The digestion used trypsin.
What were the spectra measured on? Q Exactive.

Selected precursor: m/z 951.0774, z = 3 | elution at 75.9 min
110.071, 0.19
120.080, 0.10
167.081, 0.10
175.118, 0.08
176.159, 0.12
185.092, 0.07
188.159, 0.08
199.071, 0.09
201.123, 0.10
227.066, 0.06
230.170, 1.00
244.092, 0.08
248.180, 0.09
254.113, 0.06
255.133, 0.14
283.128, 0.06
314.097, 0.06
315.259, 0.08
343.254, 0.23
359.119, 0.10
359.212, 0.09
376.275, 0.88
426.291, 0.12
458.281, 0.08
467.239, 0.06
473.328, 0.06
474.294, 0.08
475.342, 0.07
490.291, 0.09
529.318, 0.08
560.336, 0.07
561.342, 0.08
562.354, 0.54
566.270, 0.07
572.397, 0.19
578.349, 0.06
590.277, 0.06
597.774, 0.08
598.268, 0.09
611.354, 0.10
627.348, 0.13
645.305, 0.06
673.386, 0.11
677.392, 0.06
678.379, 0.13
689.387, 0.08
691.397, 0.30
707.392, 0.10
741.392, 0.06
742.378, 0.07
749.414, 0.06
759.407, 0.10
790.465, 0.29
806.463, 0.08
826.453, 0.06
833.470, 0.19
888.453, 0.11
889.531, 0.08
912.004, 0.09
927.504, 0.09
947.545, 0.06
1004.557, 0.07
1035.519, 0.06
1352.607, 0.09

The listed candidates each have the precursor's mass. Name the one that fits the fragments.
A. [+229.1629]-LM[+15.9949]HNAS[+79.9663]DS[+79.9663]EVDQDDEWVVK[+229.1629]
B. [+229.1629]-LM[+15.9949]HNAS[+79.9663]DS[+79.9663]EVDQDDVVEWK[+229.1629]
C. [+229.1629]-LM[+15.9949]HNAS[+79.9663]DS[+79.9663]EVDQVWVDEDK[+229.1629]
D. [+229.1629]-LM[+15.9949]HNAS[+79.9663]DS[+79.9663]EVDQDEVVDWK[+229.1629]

The answer is B, [+229.1629]-LM[+15.9949]HNAS[+79.9663]DS[+79.9663]EVDQDDVVEWK[+229.1629]. Number of matched b and y ions: 8 for A, 10 for B, 5 for C and 8 for D.

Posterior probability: 0.99
Peak identities: 110.071 [immonium H], 230.170 [tag ion], 315.259 [a1], 343.254 [b1], 359.119 [DQD internal], 376.275 [y1], 426.291 [b2-CH4SO], 490.291 [b2], 562.354 [y2], 627.348 [b3], 673.386 [y3-H2O], 677.392 [b4-CH4SO], 691.397 [y3], 741.392 [b4], 790.465 [y4], 889.531 [y5], 1004.557 [y6]